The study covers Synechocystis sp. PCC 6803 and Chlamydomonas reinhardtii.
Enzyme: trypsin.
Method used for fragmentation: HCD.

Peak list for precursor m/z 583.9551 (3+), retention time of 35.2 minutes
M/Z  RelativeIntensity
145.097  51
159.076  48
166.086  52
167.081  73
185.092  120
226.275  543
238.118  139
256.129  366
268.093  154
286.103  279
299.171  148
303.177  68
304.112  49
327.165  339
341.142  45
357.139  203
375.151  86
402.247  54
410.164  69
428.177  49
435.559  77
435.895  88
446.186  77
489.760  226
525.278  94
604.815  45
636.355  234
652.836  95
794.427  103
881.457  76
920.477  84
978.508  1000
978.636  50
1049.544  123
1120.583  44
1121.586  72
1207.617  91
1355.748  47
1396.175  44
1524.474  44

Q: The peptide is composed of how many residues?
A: Residue count: 19.

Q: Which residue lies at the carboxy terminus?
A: Arginine (R).

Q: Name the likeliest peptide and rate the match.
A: DSTAAPSAAPSSAPHVAGR
Est. probability: 0.99

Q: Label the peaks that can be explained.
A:
- 159.076: internal-SA
- 167.081: internal-PS-H2O
- 185.092: internal-PS
- 238.118: internal-APS-H2O
- 256.129: internal-APS
- 286.103: b3-H2O+
- 303.177: y3+
- 304.112: b3+
- 327.165: internal-AAPS
- 357.139: b4-H2O+
- 375.151: b4+
- 402.247: y4+
- 428.177: b5-H2O+
- 446.186: b5+
- 489.760: y10++
- 525.278: y11++
- 636.355: y6+
- 652.836: y14++
- 794.427: y8+
- 881.457: y9+
- 978.508: y10+
- 1049.544: y11+
- 1120.583: y12+
- 1207.617: y13+

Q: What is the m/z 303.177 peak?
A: The m/z 303.177 peak is y3+, meaning the last 3 residues (AGR), charge 1+.

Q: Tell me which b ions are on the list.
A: b3, b4 and b5.

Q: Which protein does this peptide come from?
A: Uncharacterized protein (CHLRE_11g468050v5, A0A2K3D836, Chlamydomonas reinhardtii), residues 354 to 372.

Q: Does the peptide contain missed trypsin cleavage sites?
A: Zero missed sites.